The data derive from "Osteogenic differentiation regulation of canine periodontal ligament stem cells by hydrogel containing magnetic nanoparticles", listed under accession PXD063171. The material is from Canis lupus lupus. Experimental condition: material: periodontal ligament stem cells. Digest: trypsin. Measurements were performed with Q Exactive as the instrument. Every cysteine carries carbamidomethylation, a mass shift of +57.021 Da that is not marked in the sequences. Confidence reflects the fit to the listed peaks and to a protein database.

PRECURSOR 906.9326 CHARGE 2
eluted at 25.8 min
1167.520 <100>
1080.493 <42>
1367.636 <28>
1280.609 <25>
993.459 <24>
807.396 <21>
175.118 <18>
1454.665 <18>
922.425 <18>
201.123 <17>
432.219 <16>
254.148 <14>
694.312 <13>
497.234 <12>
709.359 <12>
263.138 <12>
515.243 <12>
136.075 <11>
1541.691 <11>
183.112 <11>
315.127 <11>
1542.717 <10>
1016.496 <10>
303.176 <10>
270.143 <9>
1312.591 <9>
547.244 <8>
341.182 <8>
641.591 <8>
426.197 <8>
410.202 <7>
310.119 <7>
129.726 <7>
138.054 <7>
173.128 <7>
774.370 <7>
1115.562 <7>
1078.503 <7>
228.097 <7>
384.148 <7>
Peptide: LSASSSISSADLFDEQR
Match confidence: high
Elemental formula: C75H121N21O31
Calculated mass: 1811.8537 Da
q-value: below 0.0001
Marked peaks: a2+ at 173.13 | y1+ at 175.12 | b2-H2O+ at 183.11 | b2+ at 201.12 | b3-H2O+ at 254.15 | y2+ at 303.18 | b4-H2O+ at 341.18 | y3+ at 432.22 | y8++ at 497.23 | b6-H2O+ at 515.24 | y4+ at 547.24 | y5+ at 694.31 | y6+ at 807.40 | y7+ at 922.43 | y8+ at 993.46 | y9+ at 1080.49 | y10+ at 1167.52 | y11+ at 1280.61 | y12+ at 1367.64 | y13+ at 1454.67 | y14+ at 1541.69